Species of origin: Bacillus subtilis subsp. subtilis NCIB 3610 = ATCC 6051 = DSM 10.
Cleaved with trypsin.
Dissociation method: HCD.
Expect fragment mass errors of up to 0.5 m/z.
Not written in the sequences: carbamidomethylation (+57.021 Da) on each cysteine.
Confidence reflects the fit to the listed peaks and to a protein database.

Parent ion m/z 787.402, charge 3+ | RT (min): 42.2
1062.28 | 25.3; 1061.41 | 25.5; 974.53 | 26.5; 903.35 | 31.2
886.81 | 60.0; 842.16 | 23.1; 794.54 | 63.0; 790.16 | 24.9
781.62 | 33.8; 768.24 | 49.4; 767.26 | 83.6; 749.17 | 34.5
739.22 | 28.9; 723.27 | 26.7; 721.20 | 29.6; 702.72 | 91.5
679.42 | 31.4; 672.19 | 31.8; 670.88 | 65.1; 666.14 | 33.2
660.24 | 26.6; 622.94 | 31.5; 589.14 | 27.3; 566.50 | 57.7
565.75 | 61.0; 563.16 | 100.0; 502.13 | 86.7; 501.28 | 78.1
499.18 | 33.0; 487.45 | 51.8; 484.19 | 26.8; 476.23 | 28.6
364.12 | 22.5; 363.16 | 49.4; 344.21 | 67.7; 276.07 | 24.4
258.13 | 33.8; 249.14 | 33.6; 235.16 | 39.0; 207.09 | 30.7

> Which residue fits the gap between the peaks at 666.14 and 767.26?
The step is 101.12; threonine (T) has residue mass 101.05 and matches it.

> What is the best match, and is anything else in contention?
RYSQMTPHELNTEIALLSEK 99%

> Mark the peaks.
276.07,y_2
363.16,y_3
476.23,y_4
589.14,y_5
660.24,y_6
749.17,y_13++
666.14,b_5
767.26,b_6
501.28,b_8++
679.42,b_11++
794.54,b_13++
886.81,b_15++
565.75,b_9++ or y_15+++
721.20,b_12-H2O++ or b_12-NH3++
781.62,precursor-H2O+++
768.24,b_6 isotope

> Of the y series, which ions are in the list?
y2, y3, y4, y5, y6 and y13.

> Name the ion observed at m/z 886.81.
The peak at m/z 886.81 is b_15++: the first 15 residues (RYSQMTPHELNTEIA), charge 2+.